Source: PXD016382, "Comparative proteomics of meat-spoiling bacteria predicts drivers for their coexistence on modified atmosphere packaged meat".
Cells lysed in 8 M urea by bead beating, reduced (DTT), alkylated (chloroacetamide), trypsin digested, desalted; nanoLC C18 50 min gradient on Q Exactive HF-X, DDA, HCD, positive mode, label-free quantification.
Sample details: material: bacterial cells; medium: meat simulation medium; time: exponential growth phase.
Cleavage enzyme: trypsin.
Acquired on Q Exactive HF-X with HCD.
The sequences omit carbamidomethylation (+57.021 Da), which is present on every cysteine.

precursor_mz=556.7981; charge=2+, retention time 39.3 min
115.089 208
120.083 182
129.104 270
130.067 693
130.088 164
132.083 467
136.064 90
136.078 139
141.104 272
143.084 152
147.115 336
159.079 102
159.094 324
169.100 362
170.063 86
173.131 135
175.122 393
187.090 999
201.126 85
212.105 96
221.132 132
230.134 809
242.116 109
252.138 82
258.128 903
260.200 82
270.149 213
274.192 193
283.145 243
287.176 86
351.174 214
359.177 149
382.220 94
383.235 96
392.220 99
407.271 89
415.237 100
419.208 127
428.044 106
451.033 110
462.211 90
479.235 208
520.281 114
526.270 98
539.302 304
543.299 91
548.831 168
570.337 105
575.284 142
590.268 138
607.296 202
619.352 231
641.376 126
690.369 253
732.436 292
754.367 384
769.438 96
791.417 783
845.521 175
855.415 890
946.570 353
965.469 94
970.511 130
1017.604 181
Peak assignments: 147.115 = y1; 129.104 = y1-H2O; 115.089 = a2; 120.083 = immonium F; 130.088 = y1-NH3; 143.084 = b2; 136.078 = immonium Y; 970.511 = y8; 641.376 = y5; 570.337 = y4; 769.438 = y6; 212.105 = b3-H2O; 407.271 = y3; 260.200 = y2
Call: AASNQAYFIK
Confidence in the match: fairly confident
Molecular formula: C51H77N13O15 | Monoisotopic mass: 1111.5662 Da | Error: +13.9 ppm | Bonds covered: 7 of 9 | Protein: Putative exopolyphosphatase, Ppx (BTBSAS_90033, A0A1D2K261) | Residues: 86-95 | Species: Brochothrix thermosphacta | Neutral mass: 1111.582 Da
Probable co-eluting peptide: AWTFQQGM[+15.9949]K, 2+, precursor 556.77. Ions: 258.128 = b2; 351.174 = y3; 359.177 = b3; 479.235 = y4; 607.296 = y5; 754.367 = y6; 855.415 = y7